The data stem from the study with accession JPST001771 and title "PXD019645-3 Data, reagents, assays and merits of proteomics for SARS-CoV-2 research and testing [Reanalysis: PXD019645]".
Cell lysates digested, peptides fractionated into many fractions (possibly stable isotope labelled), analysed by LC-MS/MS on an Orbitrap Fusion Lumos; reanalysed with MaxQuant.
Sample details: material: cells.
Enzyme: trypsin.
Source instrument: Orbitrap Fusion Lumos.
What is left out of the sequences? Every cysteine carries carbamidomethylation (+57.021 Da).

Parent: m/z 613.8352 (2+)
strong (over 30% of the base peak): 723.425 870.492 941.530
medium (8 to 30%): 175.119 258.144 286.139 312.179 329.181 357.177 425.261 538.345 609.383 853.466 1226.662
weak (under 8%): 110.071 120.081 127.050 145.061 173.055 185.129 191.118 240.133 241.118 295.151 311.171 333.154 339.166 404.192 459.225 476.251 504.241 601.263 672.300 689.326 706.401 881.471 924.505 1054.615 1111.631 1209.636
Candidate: DGLAFNALIHR
Confidence: firm, 99%
Not ruled out: none found
Mods: none; Monoisotopic mass: 1225.6568 Da; Intensity explained: 94%; Bond coverage: 10 of 10; Observed mass: 1225.656 Da
Peak labels: 175.119: y1+, 312.179: y2+, 425.261: y3+, 538.345: y4+, 609.383: y5+, 723.425: y6+, 870.492: y7+, 941.530: y8+, 1054.615: y9+, 1111.631: y10+, 173.055: b2+, 286.139: b3+, 357.177: b4+, 504.241: b5+, 689.326: b7+, 295.151: y2-NH3+, 706.401: y6-NH3+, 853.466: y7-NH3+, 924.505: y8-NH3+, 339.166: b4-H2O+, 601.263: b6-NH3+, 672.300: b7-NH3+, 145.061: a2+, 258.144: a3+, 329.181: a4+, 476.251: a5+, 1226.662: p+, 185.129: LA internal, 333.154: AFN internal, 404.192: AFNA internal, 110.071: imm(H), 120.081: imm(F)